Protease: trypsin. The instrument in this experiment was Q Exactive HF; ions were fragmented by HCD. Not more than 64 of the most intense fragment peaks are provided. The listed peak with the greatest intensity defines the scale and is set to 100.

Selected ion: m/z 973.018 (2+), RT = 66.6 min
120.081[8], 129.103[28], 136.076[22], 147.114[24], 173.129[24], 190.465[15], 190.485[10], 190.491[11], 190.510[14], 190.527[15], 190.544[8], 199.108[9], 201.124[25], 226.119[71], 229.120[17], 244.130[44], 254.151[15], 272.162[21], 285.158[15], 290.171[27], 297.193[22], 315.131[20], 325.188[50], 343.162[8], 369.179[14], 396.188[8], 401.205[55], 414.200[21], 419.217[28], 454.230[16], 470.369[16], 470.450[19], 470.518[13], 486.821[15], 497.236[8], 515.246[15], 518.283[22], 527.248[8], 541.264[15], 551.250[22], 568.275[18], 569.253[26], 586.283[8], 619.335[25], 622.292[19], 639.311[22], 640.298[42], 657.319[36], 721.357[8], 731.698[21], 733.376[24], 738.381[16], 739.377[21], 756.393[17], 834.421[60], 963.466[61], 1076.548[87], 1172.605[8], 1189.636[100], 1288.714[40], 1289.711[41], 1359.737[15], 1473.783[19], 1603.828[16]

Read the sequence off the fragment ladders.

Taking the precursor at m/z 973.018 with its charge of 2+, we get a neutral mass of 1944.021 Da.

The y series is read from the C-terminus and starts from water plus a proton (19.018):
y1 147.114: +128.096 = K
y2 290.171: +143.057 = E(+14.02)
y3 419.217: +129.046 = E
y4 518.283: +99.066 = V
y5 619.335: +101.052 = T
y6 733.376: +114.041 = N
y7 834.421: +101.045 = T
y8 963.466: +129.045 = E
y9 1076.548: +113.082 = L/I
y10 1189.636: +113.088 = L/I
y11 1288.714: +99.078 = V
y12 1359.737: +71.023 = A
y13 1473.783: +114.046 = N
Remainder from the last y ion to MH+: 471.25 = an unread stretch

b series, N-terminal residue first, counted from a proton (1.007):
b? 244.130: +243.123 = possibly D + K, or R + S (order not shown)
b? 586.283: +342.153 = an unread stretch
b? 657.319: +71.036 = A
b? 756.393: +99.074 = V

Given the precursor mass, the b ion at 244.130 and the y ion at 1473.783 break bonds that are 228.12 apart: possibly D + L/I, or E + V (order not shown)

Partial sequence: [gap 243.123][gap 228.12]NAVLLETNTVEE[+14.0157]K. L stands for leucine or isoleucine, which have the same mass.

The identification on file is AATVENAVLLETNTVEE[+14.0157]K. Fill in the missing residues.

The gap of 243.123 is AAT, calculated 243.122.
The gap of 228.12 is VE, calculated 228.111.
Calculated mass 1944.005 Da; observed 1944.021 Da.

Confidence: 90%
Peak annotations: y1-H2O+ 129.103, y1+ 147.114, internal TV-CO 173.129, internal TV 201.124, b3-H2O+ 226.119, internal VE 229.120, b3+ 244.130, y2-H2O+ 272.162, internal NAV 285.158, y2+ 290.171, internal ENA 315.131, b4-H2O+ 325.188, internal VEN 343.162, y3-H2O+ 401.205, internal VENA 414.200, y3+ 419.217, b5-H2O+ 454.230, y4+ 518.283, b6-H2O+ 568.275, b6-NH3+ 569.253, b6+ 586.283, y5+ 619.335, b7-H2O+ 639.311, b7-NH3+ 640.298, b7+ 657.319, y6+ 733.376, b8-H2O+ 738.381, b8+ 756.393, y7+ 834.421, y8+ 963.466, y9+ 1076.548, y10-NH3+ 1172.605, y10+ 1189.636, y11+ 1288.714, y11+ isotope 1289.711, y12+ 1359.737, y13+ 1473.783